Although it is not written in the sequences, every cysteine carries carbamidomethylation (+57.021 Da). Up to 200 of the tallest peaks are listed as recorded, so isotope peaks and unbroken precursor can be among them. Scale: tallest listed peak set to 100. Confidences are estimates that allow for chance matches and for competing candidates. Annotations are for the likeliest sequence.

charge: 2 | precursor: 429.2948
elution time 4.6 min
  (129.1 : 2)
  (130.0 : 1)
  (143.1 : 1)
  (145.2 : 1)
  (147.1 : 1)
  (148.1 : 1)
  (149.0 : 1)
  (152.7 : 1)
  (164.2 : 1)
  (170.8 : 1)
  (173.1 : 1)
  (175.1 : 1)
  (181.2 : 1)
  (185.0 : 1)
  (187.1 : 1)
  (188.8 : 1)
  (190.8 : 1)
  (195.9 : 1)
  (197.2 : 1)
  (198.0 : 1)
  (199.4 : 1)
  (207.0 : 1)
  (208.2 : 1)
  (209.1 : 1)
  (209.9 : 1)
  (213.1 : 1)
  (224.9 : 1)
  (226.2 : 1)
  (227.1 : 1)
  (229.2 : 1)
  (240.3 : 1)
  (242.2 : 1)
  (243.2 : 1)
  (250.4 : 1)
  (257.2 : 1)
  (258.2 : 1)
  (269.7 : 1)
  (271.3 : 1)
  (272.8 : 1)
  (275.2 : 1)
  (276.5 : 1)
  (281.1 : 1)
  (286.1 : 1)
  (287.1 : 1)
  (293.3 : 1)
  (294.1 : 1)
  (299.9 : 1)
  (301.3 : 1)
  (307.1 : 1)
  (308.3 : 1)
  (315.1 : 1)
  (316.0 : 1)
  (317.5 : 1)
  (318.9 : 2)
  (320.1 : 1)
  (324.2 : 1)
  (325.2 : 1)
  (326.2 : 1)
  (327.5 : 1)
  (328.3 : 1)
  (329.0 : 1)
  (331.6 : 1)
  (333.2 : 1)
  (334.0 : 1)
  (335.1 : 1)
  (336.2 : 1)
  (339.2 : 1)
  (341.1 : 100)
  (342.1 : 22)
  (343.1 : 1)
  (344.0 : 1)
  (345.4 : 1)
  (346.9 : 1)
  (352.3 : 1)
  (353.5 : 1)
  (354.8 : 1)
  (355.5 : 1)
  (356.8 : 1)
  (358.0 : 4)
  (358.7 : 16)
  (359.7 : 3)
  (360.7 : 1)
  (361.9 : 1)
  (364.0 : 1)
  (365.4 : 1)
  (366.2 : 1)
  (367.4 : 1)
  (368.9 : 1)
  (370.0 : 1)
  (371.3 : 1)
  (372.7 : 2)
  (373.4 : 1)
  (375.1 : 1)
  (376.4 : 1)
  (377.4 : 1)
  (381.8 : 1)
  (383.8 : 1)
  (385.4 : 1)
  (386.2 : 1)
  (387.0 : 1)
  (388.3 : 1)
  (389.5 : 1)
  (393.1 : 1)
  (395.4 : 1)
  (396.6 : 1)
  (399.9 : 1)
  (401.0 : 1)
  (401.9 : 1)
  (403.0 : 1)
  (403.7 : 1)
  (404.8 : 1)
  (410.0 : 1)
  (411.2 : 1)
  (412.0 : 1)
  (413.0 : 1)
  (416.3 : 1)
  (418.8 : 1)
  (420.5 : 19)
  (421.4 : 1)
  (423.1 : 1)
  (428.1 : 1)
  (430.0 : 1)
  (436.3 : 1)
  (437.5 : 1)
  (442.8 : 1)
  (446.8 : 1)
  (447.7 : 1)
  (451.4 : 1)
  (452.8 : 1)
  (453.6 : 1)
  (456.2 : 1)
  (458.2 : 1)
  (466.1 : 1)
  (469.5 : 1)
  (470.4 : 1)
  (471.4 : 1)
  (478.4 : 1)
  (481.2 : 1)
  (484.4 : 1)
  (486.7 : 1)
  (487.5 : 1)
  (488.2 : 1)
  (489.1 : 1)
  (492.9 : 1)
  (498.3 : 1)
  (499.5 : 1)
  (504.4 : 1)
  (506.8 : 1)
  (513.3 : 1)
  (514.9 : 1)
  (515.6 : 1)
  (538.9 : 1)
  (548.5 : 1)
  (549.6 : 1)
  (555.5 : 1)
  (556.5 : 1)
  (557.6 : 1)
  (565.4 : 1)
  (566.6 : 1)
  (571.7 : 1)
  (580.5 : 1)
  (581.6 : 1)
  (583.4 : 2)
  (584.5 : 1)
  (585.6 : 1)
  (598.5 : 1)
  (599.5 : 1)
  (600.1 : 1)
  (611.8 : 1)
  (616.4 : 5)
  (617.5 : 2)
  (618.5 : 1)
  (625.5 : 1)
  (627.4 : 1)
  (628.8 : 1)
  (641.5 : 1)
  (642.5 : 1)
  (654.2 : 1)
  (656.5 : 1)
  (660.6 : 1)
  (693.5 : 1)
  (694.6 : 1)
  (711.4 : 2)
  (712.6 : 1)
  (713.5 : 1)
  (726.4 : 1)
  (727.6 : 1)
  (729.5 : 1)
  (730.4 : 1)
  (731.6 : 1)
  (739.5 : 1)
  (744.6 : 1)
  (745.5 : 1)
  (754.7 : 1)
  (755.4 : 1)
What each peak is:
616.4 → y5
341.1 → b3
420.5 → precursor-18^2
617.5 → y5 isotope
Assignment: KIVELKK - 98%
PTMs: none
Molecular formula: C40H76N10O10
Calculated monoisotopic mass: 856.5746 Da
Mass error: +0.5 ppm
Bonds covered: 2 of 6
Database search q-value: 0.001
Protein match: T-complex protein 1 subunit zeta (LEL_01551, A0A162KP48)
Location: 279-285
Measured neutral mass: 856.575 Da
Order taken from the database: K1-I2, E4-K7

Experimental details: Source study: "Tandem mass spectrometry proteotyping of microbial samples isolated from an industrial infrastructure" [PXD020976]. Peptides were generated by digestion with trypsin. Measurements were performed with LTQ Orbitrap as the instrument. Low-resolution MS/MS; allow 0.5 m/z on fragment masses.